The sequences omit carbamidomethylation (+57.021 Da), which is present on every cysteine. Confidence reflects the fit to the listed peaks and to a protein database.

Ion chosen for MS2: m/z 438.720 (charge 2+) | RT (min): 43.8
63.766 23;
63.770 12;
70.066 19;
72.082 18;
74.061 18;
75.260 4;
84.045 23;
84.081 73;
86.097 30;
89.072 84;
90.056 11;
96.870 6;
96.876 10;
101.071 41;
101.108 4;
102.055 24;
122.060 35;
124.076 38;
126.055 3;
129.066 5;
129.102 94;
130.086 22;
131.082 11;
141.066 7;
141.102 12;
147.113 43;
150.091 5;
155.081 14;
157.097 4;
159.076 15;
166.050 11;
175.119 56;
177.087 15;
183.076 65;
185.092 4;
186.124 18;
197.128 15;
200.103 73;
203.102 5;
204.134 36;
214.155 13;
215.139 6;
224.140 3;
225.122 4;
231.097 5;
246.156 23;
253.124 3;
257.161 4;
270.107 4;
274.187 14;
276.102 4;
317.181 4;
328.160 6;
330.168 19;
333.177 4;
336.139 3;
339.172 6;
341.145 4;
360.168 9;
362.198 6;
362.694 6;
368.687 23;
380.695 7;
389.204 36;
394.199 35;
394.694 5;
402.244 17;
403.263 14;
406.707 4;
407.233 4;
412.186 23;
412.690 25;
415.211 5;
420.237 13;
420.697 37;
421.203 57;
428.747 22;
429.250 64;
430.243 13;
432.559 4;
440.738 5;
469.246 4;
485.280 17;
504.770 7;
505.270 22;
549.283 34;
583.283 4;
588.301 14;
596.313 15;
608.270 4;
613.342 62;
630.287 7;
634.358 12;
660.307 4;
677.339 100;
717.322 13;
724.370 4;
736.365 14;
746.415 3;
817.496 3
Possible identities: {"AQQM[Oxidation]QVR": "good"}
Modified residues: oxidation on M4
Share of listed intensity explained: 29%
Cleavages seen: 5 of 6
Observed mass: 875.425 Da
Order not fixed by the main ion series: A1-Q2
Matched peaks: 72.082 [imm(V)] | 84.045 [imm(Q-NH3)] | 101.071 [imm(Q)] | 175.119 [y1] | 183.076 [b2-NH3] | 200.103 [b2] | 257.161 [y2-NH3] | 274.187 [y2] | 328.160 [b3] | 339.172 [y5²⁺] | 394.694 [y6-NH3²⁺] | 402.244 [y3] | 485.280 [y4-CH4SO] | 549.283 [y4] | 613.342 [y5-CH4SO] | 660.307 [y5-NH3] | 677.339 [y5]

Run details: Sample details: organism: Synechococcus; treatment: cyanophage infection. enzyme=trypsin. Instrument: Q Exactive (fragmentation by HCD).